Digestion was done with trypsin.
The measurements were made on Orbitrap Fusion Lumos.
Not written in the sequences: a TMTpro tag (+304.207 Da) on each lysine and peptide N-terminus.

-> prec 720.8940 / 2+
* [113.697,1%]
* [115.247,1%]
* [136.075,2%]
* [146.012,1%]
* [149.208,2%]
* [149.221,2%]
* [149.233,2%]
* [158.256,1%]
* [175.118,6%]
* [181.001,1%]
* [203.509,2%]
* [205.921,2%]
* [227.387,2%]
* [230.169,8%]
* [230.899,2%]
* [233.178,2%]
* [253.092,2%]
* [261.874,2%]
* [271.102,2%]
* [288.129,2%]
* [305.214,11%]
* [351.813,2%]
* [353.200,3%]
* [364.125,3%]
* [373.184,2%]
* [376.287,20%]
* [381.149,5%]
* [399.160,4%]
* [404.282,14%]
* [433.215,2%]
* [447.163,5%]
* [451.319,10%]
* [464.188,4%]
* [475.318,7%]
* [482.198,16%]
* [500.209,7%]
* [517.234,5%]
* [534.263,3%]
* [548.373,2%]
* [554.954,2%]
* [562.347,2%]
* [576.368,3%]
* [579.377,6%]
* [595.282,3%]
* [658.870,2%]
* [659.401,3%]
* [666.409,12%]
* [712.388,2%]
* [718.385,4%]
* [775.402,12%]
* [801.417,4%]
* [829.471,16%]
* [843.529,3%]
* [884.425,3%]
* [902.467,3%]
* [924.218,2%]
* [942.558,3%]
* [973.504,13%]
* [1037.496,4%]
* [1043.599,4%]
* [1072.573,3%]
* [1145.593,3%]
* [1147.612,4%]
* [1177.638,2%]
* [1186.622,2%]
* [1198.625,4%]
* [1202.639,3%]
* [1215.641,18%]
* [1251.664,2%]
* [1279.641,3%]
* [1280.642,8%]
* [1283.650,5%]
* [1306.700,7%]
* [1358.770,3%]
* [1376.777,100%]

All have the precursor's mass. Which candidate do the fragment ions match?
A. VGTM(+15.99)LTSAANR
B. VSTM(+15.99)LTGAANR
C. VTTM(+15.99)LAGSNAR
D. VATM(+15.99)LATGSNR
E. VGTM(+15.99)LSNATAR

VATM(+15.99)LATGSNR, candidate D. The matched b and y ions number 4 for A, 3 for B, 3 for C, 8 for D and 4 for E.

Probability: 99%
Explained peaks:
175.118 → y1
433.215 → y4
534.263 → y5
718.385 → y7
1037.496 → y10
404.282 → b1
475.318 → b2
576.368 → b3
517.234 → y5-17
801.417 → y8-64
902.467 → y9-64
973.504 → y10-64
659.401 → b4-64
843.529 → b6-64
376.287 → a1
548.373 → a3
712.388 → prec-17(2+)
305.214 → intact tag